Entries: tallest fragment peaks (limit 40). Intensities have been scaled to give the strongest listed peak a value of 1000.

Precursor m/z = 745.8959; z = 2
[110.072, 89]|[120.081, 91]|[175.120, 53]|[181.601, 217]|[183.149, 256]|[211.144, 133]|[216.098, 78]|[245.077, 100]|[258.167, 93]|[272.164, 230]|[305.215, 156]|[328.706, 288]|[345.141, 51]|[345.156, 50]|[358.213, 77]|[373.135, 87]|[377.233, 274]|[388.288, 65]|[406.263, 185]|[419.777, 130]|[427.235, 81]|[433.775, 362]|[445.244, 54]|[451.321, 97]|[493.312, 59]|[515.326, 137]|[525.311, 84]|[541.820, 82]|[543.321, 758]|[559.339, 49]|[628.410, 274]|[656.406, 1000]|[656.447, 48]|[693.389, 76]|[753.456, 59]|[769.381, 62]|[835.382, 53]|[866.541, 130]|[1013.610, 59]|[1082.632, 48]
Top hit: [TMTpro]-THLPIFSQED, 99%
Formula: C61[13C]7H104N14[15N]2O21
Cleavages seen: 6 of 9
Protein match: Ectonucleotide pyrophosphatase/phosphodiesterase family member 1 (Enpp1, P06802)
Protein positions: 897-906
Protein's organism: Mus musculus
Precursor neutral mass: 1489.777 Da
Residues the ladder does not order: S7-D10
Fragment ions:
ion	m/z
immonium H	110.072
immonium F	120.081
internal LP-CO	183.149
internal LP	211.144
internal SQ	216.098
y2-H2O	245.077
cleaved tag	305.215
internal SQE	345.141
internal PIF	358.213
y3-H2O	373.135
b1	406.263
b5^2	433.775
internal PIFS	445.244
a2	515.326
b2-H2O	525.311
b7-H2O^2	541.820
b2	543.321
a3	628.410
b3	656.406
b4	753.456
y7	835.382
b5	866.541
b6	1013.610
b7-H2O	1082.632

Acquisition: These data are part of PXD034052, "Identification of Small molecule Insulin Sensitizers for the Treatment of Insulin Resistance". Sample species: Mus musculus. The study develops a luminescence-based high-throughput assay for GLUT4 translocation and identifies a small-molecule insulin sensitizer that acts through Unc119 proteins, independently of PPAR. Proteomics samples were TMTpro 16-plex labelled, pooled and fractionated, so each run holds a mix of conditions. Experimental condition: multiplex: pooled TMTpro-16plex channels of mixed experimental conditions. The peptides come from proteins digested with trypsin. The instrument in this experiment was Orbitrap Eclipse; ions were fragmented by HCD.